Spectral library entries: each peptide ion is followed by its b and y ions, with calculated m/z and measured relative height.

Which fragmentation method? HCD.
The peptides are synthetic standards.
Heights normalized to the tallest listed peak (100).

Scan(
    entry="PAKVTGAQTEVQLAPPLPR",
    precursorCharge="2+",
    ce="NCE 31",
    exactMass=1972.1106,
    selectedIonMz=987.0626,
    peaks=[
    (169.097, 6, "b2+"),
    (272.172, 12, "y2+"),
    (297.192, 28, "b3+"),
    (396.261, 38, "b4+"),
    (482.309, 6, "y4+"),
    (497.308, 12, "b5+"),
    (554.330, 4, "b6+"),
    (579.361, 100, "y5+"),
    (625.367, 13, "b7+"),
    (650.398, 18, "y6+"),
    (753.425, 9, "b8+"),
    (763.482, 9, "y7+"),
    (854.473, 3, "b9+"),
    (891.541, 13, "y8+"),
    (903.018, 9, "y17++"),
    (938.536, 3, "y18++"),
    (983.516, 6, "b10+"),
    (990.609, 10, "y9+"),
    (1082.584, 6, "b11+"),
    (1119.652, 7, "y10+"),
    (1210.643, 3, "b12+"),
    (1220.700, 15, "y11+"),
    (1323.727, 4, "b13+"),
    (1348.758, 12, "y12+"),
    (1394.764, 21, "b14+"),
    (1419.795, 7, "y13+"),
    (1476.817, 15, "y14+"),
    (1577.865, 21, "y15+"),
    (1676.933, 4, "y16+")
]
)

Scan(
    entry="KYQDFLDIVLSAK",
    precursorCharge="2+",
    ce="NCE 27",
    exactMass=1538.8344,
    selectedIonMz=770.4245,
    peaks=[
    (147.113, 45, "y1+"),
    (218.150, 36, "y2+"),
    (292.166, 55, "b2+"),
    (305.182, 100, "y3+"),
    (418.266, 64, "y4+"),
    (420.224, 27, "b3+"),
    (512.261, 9, "b8++"),
    (517.334, 36, "y5+"),
    (535.251, 64, "b4+"),
    (561.795, 18, "b9++"),
    (630.419, 45, "y6+"),
    (682.320, 18, "b5+"),
    (706.377, 9, "y12++"),
    (745.445, 45, "y7+"),
    (795.404, 18, "b6+"),
    (858.529, 45, "y8+"),
    (910.430, 45, "b7+"),
    (1005.598, 64, "y9+"),
    (1023.515, 45, "b8+"),
    (1120.625, 73, "y10+"),
    (1122.583, 55, "b9+"),
    (1235.667, 55, "b10+"),
    (1248.683, 82, "y11+"),
    (1411.747, 91, "y12+")
]
)

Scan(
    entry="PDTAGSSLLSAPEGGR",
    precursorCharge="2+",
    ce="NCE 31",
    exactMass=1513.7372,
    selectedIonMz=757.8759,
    peaks=[
    (175.119, 8, "y1+"),
    (213.087, 58, "b2+"),
    (232.140, 2, "y2+"),
    (289.162, 23, "y3+"),
    (314.135, 53, "b3+"),
    (385.172, 14, "b4+"),
    (418.204, 2, "y4+"),
    (442.193, 8, "b5+"),
    (515.257, 69, "y5+"),
    (529.225, 10, "b6+"),
    (586.294, 40, "y6+"),
    (616.257, 5, "b7+"),
    (673.326, 99, "y7+"),
    (729.341, 6, "b8+"),
    (786.410, 81, "y8+"),
    (842.425, 3, "b9+"),
    (899.495, 43, "y9+"),
    (929.457, 2, "b10+"),
    (986.527, 55, "y10+"),
    (1000.495, 2, "b11+"),
    (1073.559, 42, "y11+"),
    (1130.580, 100, "y12+"),
    (1201.617, 42, "y13+"),
    (1302.665, 35, "y14+"),
    (1417.692, 23, "y15+")
]
)

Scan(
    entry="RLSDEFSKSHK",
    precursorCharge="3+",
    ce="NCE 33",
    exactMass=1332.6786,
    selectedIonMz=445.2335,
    peaks=[
    (147.113, 21, "y1+"),
    (270.192, 6, "b2+"),
    (284.172, 13, "y2+"),
    (293.669, 3, "y5++"),
    (357.224, 7, "b3+"),
    (367.203, 5, "y6++"),
    (371.204, 20, "y3+"),
    (431.725, 2, "y7++"),
    (472.251, 100, "b4+"),
    (499.299, 9, "y4+"),
    (586.331, 32, "y5+"),
    (594.294, 8, "b10++"),
    (601.294, 86, "b5+"),
    (733.399, 9, "y6+"),
    (748.362, 12, "b6+"),
    (835.394, 5, "b7+"),
    (963.489, 6, "b8+"),
    (1050.521, 2, "b9+")
]
)